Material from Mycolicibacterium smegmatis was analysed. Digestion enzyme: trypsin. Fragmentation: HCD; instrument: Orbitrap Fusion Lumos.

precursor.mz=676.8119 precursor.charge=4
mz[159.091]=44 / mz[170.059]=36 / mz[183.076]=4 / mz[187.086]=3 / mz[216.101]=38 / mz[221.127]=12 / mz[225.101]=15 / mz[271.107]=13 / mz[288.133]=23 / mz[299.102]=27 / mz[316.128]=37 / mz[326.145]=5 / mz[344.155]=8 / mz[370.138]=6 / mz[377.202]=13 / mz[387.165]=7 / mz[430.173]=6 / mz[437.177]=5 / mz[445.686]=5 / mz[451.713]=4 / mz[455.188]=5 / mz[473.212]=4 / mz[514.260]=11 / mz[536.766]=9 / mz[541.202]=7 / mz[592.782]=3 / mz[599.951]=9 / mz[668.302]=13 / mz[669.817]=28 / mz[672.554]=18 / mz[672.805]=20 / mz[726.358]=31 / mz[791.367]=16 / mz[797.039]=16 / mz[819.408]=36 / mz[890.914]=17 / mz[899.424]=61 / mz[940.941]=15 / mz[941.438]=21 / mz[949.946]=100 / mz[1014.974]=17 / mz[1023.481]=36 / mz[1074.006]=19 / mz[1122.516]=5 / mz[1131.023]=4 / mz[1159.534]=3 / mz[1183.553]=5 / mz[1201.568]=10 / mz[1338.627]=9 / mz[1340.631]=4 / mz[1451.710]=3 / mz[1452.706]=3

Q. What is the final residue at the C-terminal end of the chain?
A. K = lysine.

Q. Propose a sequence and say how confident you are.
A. WEAGNTFTC(+57.02)SVLHEGLHNHHTEK
Confidence in the match: 99%

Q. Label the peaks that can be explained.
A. imm(W) 159.091 | a2 288.133 | b2 316.128 | internal AGNT 344.155 | y3 377.202 | b3 387.165 | y7++ 451.713 | y4 514.260 | y9++ 536.766 | b5-NH3 541.202 | y15+++ 599.951 | y11++ 669.817 | parent-NH3++++ 672.554 | parent-NH3++++ isotope 672.805 | y12++ 726.358 | y21+++ 797.039 | y14++ 819.408 | y15-NH3++ 890.914 | y15++ 899.424 | y16-H2O++ 940.941 | y16-NH3++ 941.438 | y16++ 949.946 | y17-NH3++ 1014.974 | y17++ 1023.481 | y18++ 1074.006 | y19-NH3++ 1122.516 | y19++ 1131.023 | y20++ 1159.534 | y10-H2O 1183.553 | y10 1201.568 | y11 1338.627 | y12 1451.710 | y12 isotope 1452.706

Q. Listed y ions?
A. y3, y4, y7, y9, y10, y11, y12, y14, y15, y16, y17, y18, y19, y20 and y21.